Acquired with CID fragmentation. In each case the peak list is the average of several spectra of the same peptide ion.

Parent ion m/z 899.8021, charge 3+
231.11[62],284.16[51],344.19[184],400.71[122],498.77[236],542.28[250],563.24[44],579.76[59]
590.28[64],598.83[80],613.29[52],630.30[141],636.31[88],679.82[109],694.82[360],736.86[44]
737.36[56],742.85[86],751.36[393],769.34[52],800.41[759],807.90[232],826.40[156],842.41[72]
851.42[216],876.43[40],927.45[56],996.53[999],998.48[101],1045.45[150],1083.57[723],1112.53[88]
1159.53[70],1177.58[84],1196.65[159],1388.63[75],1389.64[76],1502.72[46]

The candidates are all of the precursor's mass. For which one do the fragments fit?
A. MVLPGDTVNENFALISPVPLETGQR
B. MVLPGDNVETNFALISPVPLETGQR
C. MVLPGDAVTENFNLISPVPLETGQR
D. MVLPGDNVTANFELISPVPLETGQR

Answer: D
How many b and y ions match? 15 for A, 15 for B, 14 for C and 18 for D.

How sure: confident
Annotation: 231.11 = b2, 284.16 = internal SPV, 344.19 = b3, 400.71 = y7(2+), 498.77 = y9(2+), 542.28 = y10(2+), 590.28 = y5, 598.83 = y11(2+), 613.29 = b6, 800.41 = y7, 826.40 = b8, 927.45 = b9, 996.53 = y9, 998.48 = b10, 1083.57 = y10, 1112.53 = b11, 1177.58 = y22(2+), 1196.65 = y11, 1388.63 = b13, 1389.64 = b13+i